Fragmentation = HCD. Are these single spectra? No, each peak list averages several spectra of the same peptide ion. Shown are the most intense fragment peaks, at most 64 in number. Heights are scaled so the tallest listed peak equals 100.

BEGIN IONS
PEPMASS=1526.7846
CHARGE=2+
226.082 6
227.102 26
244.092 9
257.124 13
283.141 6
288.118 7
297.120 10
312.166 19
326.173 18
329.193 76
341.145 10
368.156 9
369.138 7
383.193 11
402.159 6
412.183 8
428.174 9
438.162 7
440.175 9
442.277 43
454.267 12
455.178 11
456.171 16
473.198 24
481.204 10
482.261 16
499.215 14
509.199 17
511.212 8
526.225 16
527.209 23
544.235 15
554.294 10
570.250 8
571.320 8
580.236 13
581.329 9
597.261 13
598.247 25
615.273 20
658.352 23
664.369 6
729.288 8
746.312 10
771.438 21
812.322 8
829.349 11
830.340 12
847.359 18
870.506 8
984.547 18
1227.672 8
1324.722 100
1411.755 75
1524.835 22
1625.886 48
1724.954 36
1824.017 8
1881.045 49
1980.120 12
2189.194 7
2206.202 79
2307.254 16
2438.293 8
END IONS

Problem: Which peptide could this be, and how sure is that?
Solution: SAENAAAMTPEVGVVTLSPGSVNVLSELPGR
Probability: 99%

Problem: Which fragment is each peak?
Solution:
226.082 int(EN-H2O)
227.102 int(PE)
244.092 int(EN)
257.124 int(NAA)
288.118 b3
312.166 y3-NH3
326.173 int(PEV)
329.193 y3
383.193 int(PEVG)
402.159 b4
442.277 y4
456.171 b5-NH3
473.198 b5
482.261 int(PEVGV)
526.225 b6-H2O
527.209 b6-NH3
544.235 b6
554.294 y5-NH3
571.320 y5
581.329 int(PEVGVV)
597.261 b7-H2O
598.247 b7-NH3
615.273 b7
658.352 y6
729.288 b8-NH3
746.312 b8
771.438 y7
829.349 b9-H2O
830.340 b9-NH3
847.359 b9
870.506 y8
984.547 y9
1227.672 y12
1324.722 y13
1411.755 y14
1524.835 y15
1625.886 y16
1724.954 y17
1824.017 y18
1881.045 y19
1980.120 y20
2189.194 y22-NH3
2206.202 y22
2307.254 y23
2438.293 y24